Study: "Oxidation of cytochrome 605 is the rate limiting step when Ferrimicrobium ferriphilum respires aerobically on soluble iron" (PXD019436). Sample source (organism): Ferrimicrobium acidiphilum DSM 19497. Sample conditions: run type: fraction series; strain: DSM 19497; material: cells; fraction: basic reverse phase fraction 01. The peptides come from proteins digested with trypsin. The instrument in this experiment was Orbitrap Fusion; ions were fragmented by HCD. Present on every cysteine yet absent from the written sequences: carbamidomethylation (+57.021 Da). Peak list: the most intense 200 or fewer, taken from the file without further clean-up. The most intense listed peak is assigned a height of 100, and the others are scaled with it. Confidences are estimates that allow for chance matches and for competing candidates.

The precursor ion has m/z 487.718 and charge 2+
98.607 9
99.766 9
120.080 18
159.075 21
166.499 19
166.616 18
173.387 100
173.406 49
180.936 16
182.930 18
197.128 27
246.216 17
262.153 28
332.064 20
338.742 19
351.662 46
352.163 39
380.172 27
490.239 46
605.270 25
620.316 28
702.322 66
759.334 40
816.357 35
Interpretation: TGGGPDGGSGGR
Estimated confidence: probable, 90%
Modified residues: none | Chemical formula: C36H59N15O17 | Bond coverage: 5 of 11 | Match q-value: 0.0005 | Protein's organism: Ferrimicrobium acidiphilum | Measured neutral mass: 973.421 Da
Fragment annotation: 490.239 is y6, 605.270 is y7, 702.322 is y8, 351.662 is y8^2, 759.334 is y9, 380.172 is y9^2, 816.357 is y10, 159.075 is b2, 352.163 is y8^2 M+1